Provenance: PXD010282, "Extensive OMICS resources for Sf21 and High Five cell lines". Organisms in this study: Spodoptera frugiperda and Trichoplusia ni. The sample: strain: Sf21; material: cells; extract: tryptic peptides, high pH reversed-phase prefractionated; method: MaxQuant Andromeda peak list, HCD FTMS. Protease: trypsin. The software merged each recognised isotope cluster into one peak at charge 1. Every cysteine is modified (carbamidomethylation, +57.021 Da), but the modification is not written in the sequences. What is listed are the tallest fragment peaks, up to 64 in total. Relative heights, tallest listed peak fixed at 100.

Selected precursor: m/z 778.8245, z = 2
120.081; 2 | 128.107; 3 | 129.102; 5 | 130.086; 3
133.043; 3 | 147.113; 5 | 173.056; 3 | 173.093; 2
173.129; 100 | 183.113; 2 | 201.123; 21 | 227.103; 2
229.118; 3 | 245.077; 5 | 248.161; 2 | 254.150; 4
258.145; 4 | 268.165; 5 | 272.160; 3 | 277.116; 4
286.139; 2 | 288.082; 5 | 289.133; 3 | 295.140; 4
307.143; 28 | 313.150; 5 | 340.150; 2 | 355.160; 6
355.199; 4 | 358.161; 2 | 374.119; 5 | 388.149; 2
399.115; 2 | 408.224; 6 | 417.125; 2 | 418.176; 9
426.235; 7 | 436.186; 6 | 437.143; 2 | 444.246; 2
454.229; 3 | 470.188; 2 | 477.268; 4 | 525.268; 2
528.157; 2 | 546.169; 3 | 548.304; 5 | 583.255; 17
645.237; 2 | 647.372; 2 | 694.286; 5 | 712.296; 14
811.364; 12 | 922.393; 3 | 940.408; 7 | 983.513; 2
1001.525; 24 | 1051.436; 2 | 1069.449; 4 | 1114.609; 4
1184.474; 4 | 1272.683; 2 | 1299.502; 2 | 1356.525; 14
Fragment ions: Imm-F = 120.081, y1-H2O = 129.102, y1-NH3 = 130.086, Imm-C(cam) = 133.043, y1 = 147.113, internal GD = 173.056, a2 = 173.129, b2-H2O = 183.113, b2 = 201.123, internal EV = 229.118, internal DE = 245.077, b3 = 258.145, internal EF = 277.116, internal LGD = 286.139, internal GDD = 288.082, y2-H2O = 289.133, y2 = 307.143, internal EEV-H2O = 340.150, b4-H2O = 355.160, internal EEV = 358.161, internal DEE = 374.119, internal GDDE = 417.125, y3-H2O = 418.176, y3 = 436.186, b5-H2O = 470.188, y4 = 583.255, y5-H2O = 694.286, y5 = 712.296, y6 = 811.364, y7-H2O = 922.393, y7 = 940.408, y8-H2O = 1051.436, y8 = 1069.449, y9 = 1184.474, y10 = 1299.502, y11 = 1356.525
Ranking: {"SLGDDEEVEFECK": "99%"}
Chemical formula: C64H97N15O28S
Calculated monoisotopic mass: 1555.6348 Da
Share of listed intensity explained: 74%
Bonds covered: 11 of 12
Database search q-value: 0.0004
Precursor neutral mass: 1555.634 Da
Residues the ladder does not order: S1-L2